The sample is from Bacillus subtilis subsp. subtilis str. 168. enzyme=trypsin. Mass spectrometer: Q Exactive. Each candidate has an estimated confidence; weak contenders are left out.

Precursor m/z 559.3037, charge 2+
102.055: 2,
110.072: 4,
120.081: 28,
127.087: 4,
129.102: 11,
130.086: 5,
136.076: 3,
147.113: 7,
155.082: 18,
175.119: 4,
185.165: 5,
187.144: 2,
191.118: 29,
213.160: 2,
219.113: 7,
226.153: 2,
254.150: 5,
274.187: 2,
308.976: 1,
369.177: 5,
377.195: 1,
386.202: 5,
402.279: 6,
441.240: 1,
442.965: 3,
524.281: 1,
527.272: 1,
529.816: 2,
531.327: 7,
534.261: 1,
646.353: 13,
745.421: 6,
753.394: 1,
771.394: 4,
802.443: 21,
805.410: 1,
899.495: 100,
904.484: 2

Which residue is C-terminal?
K (lysine).

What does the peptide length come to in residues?
10 residues in total.

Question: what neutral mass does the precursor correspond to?
First m/z − 1.00728, then × 2: 1116.593 Da.

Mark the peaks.
y1 +K = 147.113, y3 +VR = 402.279, y4 +E = 531.327, y5 +D = 646.353, y6 +V = 745.421, y7 +G = 802.443, y8 +P = 899.495, b2 +AF = 219.113, y1-H2O = 129.102, y1-NH3 = 130.086, a2 = 191.118, internal PG-CO = 127.087, internal PG = 155.082, internal PGV = 254.150, internal PGVD = 369.177, imm E = 102.055, imm F = 120.081

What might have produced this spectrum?
AFPGVDEVRK (0.99)

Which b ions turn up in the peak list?
b2.

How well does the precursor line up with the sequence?
The expected m/z is 559.3037, making the error +0.1 ppm.

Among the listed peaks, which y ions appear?
y1, y3, y4, y5, y6, y7 and y8.